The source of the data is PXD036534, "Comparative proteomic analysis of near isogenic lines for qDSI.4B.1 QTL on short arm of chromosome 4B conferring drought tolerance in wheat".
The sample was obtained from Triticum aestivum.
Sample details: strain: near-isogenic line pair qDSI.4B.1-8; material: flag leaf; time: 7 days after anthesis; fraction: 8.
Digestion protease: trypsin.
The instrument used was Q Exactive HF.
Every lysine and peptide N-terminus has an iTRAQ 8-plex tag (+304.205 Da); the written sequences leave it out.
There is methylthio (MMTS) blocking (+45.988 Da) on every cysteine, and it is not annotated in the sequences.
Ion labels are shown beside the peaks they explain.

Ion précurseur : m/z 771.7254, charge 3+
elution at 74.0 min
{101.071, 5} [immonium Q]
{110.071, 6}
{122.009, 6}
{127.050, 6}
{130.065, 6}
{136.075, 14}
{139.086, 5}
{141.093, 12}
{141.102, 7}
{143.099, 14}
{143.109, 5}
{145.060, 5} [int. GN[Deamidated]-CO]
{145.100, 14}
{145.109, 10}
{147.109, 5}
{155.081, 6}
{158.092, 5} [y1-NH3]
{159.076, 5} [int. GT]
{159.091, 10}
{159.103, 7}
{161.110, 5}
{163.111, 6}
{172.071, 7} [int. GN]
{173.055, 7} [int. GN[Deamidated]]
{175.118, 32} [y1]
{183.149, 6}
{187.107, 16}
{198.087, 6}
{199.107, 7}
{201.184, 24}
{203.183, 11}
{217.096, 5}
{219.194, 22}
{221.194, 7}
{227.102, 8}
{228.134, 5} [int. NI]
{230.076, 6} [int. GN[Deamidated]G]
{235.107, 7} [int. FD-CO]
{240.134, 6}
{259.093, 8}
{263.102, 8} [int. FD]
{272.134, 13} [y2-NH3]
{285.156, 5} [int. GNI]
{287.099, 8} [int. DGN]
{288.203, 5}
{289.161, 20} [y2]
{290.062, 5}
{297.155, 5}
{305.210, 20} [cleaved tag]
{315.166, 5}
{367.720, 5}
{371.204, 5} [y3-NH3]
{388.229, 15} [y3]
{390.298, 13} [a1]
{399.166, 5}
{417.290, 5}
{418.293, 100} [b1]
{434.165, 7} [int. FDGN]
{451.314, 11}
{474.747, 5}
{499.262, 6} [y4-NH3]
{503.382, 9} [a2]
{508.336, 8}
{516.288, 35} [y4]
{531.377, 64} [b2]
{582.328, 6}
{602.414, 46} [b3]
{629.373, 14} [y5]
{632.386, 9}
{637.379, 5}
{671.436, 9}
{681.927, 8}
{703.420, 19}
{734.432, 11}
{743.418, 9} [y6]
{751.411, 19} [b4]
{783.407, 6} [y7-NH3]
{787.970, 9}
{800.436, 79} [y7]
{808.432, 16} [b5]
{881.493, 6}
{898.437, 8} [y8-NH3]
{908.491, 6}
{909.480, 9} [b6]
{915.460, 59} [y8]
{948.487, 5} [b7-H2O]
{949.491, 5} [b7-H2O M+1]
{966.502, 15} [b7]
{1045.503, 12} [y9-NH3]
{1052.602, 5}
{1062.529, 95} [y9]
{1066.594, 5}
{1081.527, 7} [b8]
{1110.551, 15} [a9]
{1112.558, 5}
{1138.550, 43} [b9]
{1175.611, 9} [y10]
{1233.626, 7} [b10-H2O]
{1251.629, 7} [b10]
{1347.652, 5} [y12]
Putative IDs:
  LIACGTGN[Deamidated]GIFDGNIQVNR (prob. 98%)
Formula: C91[13C]7H161N28[15N]O31S2; Monoisotopic mass: 2312.1560 Da; Error: -0.7 ppm; Intensity explained: 67%; Bonds covered: 18 of 18